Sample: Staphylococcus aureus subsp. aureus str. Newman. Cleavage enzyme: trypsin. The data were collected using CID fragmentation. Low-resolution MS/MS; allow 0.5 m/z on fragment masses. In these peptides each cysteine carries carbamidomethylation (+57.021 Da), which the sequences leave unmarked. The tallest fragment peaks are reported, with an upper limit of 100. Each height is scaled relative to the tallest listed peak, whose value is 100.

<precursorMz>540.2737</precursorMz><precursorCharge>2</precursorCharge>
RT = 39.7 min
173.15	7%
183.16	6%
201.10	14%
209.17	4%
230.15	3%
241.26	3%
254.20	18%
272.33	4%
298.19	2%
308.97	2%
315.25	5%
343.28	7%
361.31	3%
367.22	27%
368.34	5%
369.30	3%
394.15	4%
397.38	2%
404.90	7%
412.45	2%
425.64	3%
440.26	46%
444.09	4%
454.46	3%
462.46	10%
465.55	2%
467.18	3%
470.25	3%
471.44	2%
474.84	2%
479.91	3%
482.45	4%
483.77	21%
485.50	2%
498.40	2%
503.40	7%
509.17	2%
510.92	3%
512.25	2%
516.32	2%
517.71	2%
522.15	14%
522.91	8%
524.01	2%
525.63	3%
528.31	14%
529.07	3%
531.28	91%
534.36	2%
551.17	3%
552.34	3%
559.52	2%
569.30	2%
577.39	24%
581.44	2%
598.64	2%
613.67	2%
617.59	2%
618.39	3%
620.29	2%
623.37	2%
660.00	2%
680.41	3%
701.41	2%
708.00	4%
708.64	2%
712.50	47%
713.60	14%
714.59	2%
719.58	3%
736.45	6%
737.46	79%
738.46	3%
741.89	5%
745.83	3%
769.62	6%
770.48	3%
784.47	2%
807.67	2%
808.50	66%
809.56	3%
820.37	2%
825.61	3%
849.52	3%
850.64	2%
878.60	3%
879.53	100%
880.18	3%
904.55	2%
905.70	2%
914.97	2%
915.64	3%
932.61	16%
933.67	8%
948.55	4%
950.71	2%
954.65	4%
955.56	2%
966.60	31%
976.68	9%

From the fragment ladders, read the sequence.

Taking the precursor at m/z 540.2737 with its charge of 2+, we get a neutral mass of 1078.533 Da.

y ions in order from the C-terminus, measured from water plus a proton (19.018):
y(n) 361.31: +342.29 = a gap that could be R + W
y(n) 462.46: +101.15 = T
y(n) 577.39: +114.93 = D
y(n) 737.46: +160.07 = C(+57.02)
y(n) 808.50: +71.04 = A
y(n) 879.53: +71.03 = A
y(n) 966.60: +87.07 = S
Going from the last y ion to the whole peptide (MH+): 112.94 = L/I

Starting from a proton (1.007), the b series reads from the N-terminus:
b2 201.10: +200.09 = a gap that could be A + E, or L/I + S, or T + V
b3 272.33: +71.23 = A
b4 343.28: +70.95 = A
b5 503.40: +160.12 = C(+57.02)
b6 618.39: +114.99 = D
b8 820.37: +201.98 = a gap that could be A + M, or D + S, or T + T
Remaining mass between the last b ion and MH+ - H2O: 241.16 = a gap that could be K/Q + L/I

The complement of y 361.31 lies 101.13 from b 820.37: T

Sequence with mass gaps: LSAACDTT<241.16>. L = Leu or Ile.

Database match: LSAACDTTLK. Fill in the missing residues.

The gap of 241.16 is LK, calculated 241.179.
Peptide mass: 1078.533 Da (calculated).

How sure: 0.99
Fragment ions:
173.15,a2
183.16,b2-H2O
201.10,b2
254.20,b3-H2O
272.33,b3
315.25,a4
343.28,b4
361.31,y3
440.26,y8^2
462.46,y4
483.77,y9^2
503.40,b5
531.28,precursor-H2O^2
577.39,y5
618.39,b6
737.46,y6
738.46,y6 M+1
808.50,y7
809.56,y7 M+1
820.37,b8
879.53,y8
948.55,y9-H2O
966.60,y9